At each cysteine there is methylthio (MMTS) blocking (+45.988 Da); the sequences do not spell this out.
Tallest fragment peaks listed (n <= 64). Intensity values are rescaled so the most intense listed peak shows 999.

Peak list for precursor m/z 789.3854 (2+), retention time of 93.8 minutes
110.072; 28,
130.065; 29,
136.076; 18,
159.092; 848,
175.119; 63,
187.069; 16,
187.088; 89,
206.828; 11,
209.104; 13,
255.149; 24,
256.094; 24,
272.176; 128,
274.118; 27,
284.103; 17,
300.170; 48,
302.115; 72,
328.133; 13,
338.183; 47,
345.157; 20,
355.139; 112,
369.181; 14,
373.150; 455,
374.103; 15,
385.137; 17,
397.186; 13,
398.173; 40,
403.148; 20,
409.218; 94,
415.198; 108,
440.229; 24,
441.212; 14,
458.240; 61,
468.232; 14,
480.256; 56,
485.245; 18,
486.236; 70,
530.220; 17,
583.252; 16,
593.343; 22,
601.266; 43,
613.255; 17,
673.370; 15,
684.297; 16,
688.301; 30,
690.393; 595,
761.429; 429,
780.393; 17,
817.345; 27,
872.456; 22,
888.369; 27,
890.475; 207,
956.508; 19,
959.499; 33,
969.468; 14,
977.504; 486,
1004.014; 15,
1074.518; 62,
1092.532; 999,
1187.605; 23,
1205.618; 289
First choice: ADWLDSEAPLAAYR (prob. 99%)
Mods: none
Backbone bonds with an ion: 12 of 13
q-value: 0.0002
Protein: Peroxisomal acyl-coenzyme A oxidase 3 (Acox3, Q63448)
Position in protein: 506-519
Species: Rattus norvegicus
Neutral mass: 1576.756 Da
Order taken from the database: A1-D2
Interpreted peaks: y10 (1092.532); immonium W (159.092); y6 (690.393); y9 (977.504); b3 (373.150); y7 (761.429); y11 (1205.618); y8 (890.475); int WL-CO (272.176); b3-H2O (355.139); int DWL (415.198); y3 (409.218); int DW (302.115); b4 (486.236); y1 (175.119); y10-H2O (1074.518); a4 (458.240); y4 (480.256); int WL (300.170); y2 (338.183); b5 (601.266); y9-H2O (959.499); b6 (688.301); int DW-CO (274.118); b8 (888.369); b7 (817.345); y11-H2O (1187.605); y5 (593.343); y8-H2O (872.456); a3 (345.157); int DSEA (403.148); immonium Y (136.076); b5-H2O (583.252); b2 (187.069); y6-NH3 (673.370); b4-H2O (468.232)

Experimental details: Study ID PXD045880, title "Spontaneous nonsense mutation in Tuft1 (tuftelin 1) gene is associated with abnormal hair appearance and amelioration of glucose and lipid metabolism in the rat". This one is from Rattus norvegicus. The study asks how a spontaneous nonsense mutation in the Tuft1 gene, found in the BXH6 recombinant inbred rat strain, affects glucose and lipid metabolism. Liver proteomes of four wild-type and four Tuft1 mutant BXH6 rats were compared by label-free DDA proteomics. Recorded for this sample: strain: BXH6 recombinant inbred; material: liver; genotype: wild type. The digest was prepared with trypsin. Data were collected with HCD fragmentation on Orbitrap Exploris 480.